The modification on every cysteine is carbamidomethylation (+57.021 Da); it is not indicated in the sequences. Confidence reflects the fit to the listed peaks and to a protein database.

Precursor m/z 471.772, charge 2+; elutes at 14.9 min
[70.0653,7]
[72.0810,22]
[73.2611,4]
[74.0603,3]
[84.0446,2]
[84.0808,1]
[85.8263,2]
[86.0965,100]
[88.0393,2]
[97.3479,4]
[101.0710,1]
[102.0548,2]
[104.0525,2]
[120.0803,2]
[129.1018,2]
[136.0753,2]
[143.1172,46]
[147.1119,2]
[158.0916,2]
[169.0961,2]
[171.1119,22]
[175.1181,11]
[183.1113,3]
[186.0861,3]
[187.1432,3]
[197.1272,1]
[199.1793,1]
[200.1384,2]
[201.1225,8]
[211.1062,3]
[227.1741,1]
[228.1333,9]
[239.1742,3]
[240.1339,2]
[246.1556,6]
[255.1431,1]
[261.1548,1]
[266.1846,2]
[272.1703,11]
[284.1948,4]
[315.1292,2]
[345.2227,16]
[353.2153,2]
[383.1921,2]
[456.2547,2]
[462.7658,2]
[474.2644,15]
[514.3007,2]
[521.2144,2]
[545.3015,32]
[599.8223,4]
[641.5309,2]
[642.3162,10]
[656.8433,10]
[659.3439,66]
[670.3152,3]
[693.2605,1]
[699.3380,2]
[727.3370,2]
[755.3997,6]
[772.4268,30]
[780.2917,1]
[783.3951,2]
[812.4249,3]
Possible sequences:
1) GLLNAEVAR (confident)
Mods: none
Monoisotopic mass: 941.5294 Da
Matched intensity: 79%
Cleavages seen: 7 of 8
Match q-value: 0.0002
Source protein: Plectin (PLEC, A0A8I3N0L9)
Residues: 3792-3800
Protein's organism: Canis lupus
Neutral mass: 941.529 Da
Order not shown by the fragments: G1-L2
Interpreted peaks: y1 at 175.1181 | y2 at 246.1556 | y3 at 345.2227 | y4 at 474.2644 | y5 at 545.3015 | y6 at 659.3439 | y7 at 772.4268 | b2 at 171.1119 | b3 at 284.1948 | y1-17 at 158.0916 | y4-18 at 456.2547 | y6-17 at 642.3162 | y7-17 at 755.3997 | b3-18 at 266.1846 | a2 at 143.1172 | p-18(2+) at 462.7658 | NA internal at 186.0861 | LL-28 internal at 199.1793 | LN-28 internal at 200.1384 | LL internal at 227.1741 | LN internal at 228.1333 | NAE internal at 315.1292 | imm V at 72.0810 | imm E-18 at 84.0446 | imm L/I at 86.0965 | imm E at 102.0548

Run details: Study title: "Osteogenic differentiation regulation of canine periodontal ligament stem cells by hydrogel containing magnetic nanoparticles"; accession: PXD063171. Taxon: Canis lupus lupus. Experimental condition: material: periodontal ligament stem cells. The peptides come from proteins digested with trypsin. Analysis was carried out on Q Exactive.